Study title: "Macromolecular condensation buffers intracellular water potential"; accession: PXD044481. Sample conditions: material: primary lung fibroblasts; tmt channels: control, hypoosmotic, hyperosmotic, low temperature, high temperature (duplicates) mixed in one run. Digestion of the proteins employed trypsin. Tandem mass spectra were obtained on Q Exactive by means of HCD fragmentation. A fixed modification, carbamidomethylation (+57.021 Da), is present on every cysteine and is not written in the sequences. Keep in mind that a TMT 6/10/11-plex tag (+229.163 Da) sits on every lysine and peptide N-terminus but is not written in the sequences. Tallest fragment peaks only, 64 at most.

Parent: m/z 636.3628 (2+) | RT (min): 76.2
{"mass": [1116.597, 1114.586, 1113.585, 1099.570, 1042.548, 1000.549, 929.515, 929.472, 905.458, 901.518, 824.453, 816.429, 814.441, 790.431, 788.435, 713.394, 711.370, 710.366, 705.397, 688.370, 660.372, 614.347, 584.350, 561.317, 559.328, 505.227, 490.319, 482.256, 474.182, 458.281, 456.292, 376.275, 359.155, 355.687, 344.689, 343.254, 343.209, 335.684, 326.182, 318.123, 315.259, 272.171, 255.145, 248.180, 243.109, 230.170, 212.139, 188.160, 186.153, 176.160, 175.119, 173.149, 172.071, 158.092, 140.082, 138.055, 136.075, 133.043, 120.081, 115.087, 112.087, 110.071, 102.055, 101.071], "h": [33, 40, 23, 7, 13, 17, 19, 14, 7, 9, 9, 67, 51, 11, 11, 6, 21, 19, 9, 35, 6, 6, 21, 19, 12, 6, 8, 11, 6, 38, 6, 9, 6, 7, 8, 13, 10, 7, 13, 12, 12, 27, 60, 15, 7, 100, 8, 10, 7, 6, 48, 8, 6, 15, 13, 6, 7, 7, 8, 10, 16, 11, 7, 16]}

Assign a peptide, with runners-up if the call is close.
LDTEQLAPR, very strong

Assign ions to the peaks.
y(1) at 175.119 | y(2) at 272.171 | y(3) at 343.209 | y(4) at 456.292 | y(5) at 584.350 | y(6) at 713.394 | y(7) at 814.441 | y(8) at 929.472 | b(1) at 343.254 | b(2) at 458.281 | b(3) at 559.328 | b(4) at 688.370 | b(5) at 816.429 | b(6) at 929.515 | b(7) at 1000.549 | y(1)-NH3 at 158.092 | y(2)-NH3 at 255.145 | y(3)-NH3 at 326.182 | a(1) at 315.259 | a(4) at 660.372 | a(5) at 788.435 | a(6) at 901.518 | int TEQ at 359.155 | int DTEQ at 474.182 | imm Q at 101.071 | imm E at 102.055 | imm R-NH3 at 112.087 | cleaved tag at 230.170

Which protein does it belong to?
Serine/threonine-protein kinase tousled-like 2 (Tlk2, O55047), residues 127 to 135.

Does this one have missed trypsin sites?
The peptide contains none.

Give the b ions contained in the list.
b1, b2, b3, b4, b5, b6 and b7.

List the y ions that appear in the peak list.
y1, y2, y3, y4, y5, y6, y7 and y8.